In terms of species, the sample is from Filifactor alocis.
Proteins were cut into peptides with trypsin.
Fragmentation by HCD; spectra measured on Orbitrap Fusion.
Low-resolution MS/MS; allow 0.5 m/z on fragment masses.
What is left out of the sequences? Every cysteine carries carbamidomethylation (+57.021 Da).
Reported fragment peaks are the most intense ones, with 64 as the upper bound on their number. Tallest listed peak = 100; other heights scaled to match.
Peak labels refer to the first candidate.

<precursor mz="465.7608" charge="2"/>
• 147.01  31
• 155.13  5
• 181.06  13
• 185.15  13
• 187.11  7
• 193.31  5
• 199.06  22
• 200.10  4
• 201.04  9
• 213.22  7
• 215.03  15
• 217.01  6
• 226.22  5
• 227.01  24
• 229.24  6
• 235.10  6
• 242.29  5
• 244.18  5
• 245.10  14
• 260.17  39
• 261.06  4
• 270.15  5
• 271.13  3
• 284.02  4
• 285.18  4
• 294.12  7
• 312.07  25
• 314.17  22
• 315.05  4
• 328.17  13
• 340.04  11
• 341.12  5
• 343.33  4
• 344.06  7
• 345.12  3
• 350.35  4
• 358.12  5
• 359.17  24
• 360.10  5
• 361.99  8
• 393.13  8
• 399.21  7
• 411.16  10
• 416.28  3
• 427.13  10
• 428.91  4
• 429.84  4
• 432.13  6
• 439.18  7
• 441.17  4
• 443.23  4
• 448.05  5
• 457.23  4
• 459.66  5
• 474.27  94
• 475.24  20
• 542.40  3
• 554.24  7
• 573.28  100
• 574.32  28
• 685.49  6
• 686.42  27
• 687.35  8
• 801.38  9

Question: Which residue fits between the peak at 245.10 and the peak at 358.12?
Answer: A difference of 113.02 is observed; it matches leucine or isoleucine (L/I), residue mass 113.08.

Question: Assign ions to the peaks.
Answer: y1 +K (147.01), y2 +L (260.17), y3 +V (359.17), y4 +D (474.27), y5 +V (573.28), y6 +I (686.42), y7 +D (801.38), b2 +ED (245.10), b3 +I (358.12), b2-H2O (227.01), b3-H2O (340.04), b4-H2O (439.18), b5-H2O (554.24), a2 (217.01), y3 isotope (360.10), y4 isotope (475.24), y5 isotope (574.32), y6 isotope (687.35)

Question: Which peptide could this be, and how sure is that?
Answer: EDIVDVLK (near certain)

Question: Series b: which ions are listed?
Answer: b2 and b3.

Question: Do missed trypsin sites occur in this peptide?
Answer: None present.